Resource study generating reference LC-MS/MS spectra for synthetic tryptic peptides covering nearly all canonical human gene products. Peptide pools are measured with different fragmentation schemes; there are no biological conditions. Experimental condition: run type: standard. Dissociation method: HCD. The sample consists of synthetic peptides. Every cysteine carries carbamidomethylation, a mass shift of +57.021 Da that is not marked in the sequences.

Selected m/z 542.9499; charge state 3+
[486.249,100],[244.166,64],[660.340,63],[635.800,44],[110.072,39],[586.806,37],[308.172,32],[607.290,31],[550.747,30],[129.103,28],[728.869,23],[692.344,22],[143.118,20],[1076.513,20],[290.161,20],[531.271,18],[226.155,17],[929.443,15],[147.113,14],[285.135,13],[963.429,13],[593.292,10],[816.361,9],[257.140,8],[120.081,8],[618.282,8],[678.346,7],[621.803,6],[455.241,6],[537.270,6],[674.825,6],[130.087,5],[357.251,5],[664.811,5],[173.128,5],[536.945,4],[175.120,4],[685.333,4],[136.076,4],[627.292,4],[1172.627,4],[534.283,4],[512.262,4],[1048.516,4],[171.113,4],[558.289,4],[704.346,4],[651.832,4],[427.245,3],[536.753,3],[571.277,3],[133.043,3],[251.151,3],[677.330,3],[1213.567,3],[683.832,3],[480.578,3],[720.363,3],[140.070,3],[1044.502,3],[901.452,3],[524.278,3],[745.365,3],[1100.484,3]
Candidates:
1. GIHFGNSSGRQELPK - very strong, 99%
Error: +0.3 ppm
Matched intensity: 72%
Bonds covered: 8 of 14
Fragment assignments:
| m/z | ion |
|---|---|
| 110.072 | immonium H |
| 120.081 | immonium F |
| 129.103 | y1-H2O |
| 130.087 | y1-NH3 |
| 143.118 | a2 |
| 147.113 | y1 |
| 171.113 | b2 |
| 226.155 | y2-H2O |
| 244.166 | y2 |
| 251.151 | internal-IH |
| 257.140 | internal-HF-CO |
| 285.135 | internal-HF |
| 290.161 | b3-H2O |
| 308.172 | b3 |
| 357.251 | y3 |
| 427.245 | a4 |
| 455.241 | b4 |
| 486.249 | y13^3 |
| 512.262 | b5 |
| 536.945 | prec-H2O^3 |
| 537.270 | prec-NH3^3 |
| 558.289 | y10^2 |
| 571.277 | b11^2 |
| 586.806 | y11^2 |
| 627.292 | b12-NH3^2 |
| 635.800 | b12^2 |
| 651.832 | y12-NH3^2 |
| 660.340 | y12^2 |
| 683.832 | b13-NH3^2 |
| 692.344 | b13^2 |
| 720.363 | y13-NH3^2 |
| 728.869 | y13^2 |